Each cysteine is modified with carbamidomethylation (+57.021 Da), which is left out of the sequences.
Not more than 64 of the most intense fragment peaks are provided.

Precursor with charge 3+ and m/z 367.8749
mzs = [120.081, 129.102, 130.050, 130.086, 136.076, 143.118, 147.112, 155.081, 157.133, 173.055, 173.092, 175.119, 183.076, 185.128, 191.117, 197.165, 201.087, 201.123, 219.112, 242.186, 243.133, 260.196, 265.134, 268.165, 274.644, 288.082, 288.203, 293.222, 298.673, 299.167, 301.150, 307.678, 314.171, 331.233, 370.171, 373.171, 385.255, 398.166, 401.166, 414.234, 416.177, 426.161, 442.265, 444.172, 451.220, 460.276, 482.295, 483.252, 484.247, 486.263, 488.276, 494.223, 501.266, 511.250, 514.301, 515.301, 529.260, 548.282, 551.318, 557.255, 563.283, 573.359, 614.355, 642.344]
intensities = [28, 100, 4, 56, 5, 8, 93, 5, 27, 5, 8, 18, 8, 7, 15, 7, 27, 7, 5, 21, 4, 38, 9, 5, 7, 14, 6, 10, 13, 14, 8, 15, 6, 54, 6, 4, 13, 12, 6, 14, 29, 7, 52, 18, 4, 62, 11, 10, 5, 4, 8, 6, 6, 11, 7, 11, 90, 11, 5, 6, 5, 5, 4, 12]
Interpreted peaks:
- y1-H2O, 129.102
- y1-NH3, 130.086
- y1, 147.112
- internal AI-CO, 157.133
- internal GD, 173.055
- internal Q[Deamidated]A-CO, 173.092
- internal AI, 185.128
- internal Q[Deamidated]A, 201.087
- b2, 242.186
- internal LQ[Deamidated], 243.133
- y2, 260.196
- b5²⁺, 265.134
- internal GDD, 288.082
- internal KGD, 301.150
- internal LQ[Deamidated]A, 314.171
- y3, 331.233
- internal GDDL, 401.166
- b4, 414.234
- internal KGDD, 416.177
- y4-H2O, 442.265
- y4, 460.276
- a5, 501.266
- b5-H2O, 511.250
- b5, 529.260
- y5, 573.359
- b6, 642.344
Peptide: LKGDDLQ[Deamidated]AIK (very strong)
Mods: deamidation on Q7
Precursor mass error: -4.4 ppm
Bonds covered: 7 of 9
Residues whose order the peaks leave open: L1-K2, G3-D4

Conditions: The sample under study is from Homo sapiens. Conditions of this sample: run type: fraction series; strain: HEK293; material: cells; dose: 250 µg peptide; fraction: 05. Proteolysis was carried out with trypsin. MS2 fragmentation method: HCD.